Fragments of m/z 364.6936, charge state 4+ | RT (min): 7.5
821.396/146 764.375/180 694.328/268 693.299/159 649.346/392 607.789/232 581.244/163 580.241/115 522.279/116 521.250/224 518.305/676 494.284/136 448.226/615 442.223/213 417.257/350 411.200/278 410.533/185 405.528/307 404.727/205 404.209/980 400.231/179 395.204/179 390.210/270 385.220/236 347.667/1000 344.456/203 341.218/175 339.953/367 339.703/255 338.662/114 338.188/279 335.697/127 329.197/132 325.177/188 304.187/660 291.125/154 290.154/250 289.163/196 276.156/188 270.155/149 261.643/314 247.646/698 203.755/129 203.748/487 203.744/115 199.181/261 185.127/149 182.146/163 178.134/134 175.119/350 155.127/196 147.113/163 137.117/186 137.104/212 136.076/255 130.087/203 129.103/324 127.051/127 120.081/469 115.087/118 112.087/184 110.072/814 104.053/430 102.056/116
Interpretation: IIRDHGDMTNRK
Conf.: 99%
Molecular formula: C59H102N22O19S
Precursor mass error: +2.8 ppm
Explained intensity: 40%
Taxon: Homo sapiens
Measured neutral mass: 1454.745 Da
Residues the ladder does not order: R3-H5, N10-R11
Annotated peaks:
404.209	b7++
110.072	imm(H)
518.305	y4+
448.226	y11+++
104.053	imm(M)
649.346	y5+
417.257	y3+
129.103	y1-H2O+
411.200	y7++
199.181	a2+
385.220	int IRD
130.087	y1-NH3+
325.177	y5++
410.533	y10+++
112.087	imm(R-NH3)
764.375	y6+
395.204	b7-H2O++
400.231	y3-NH3+
147.113	y1+
821.396	y7+
522.279	int IRDH

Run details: Origin (species): Homo sapiens. The peptides result from digestion with trypsin. Method used for fragmentation: HCD.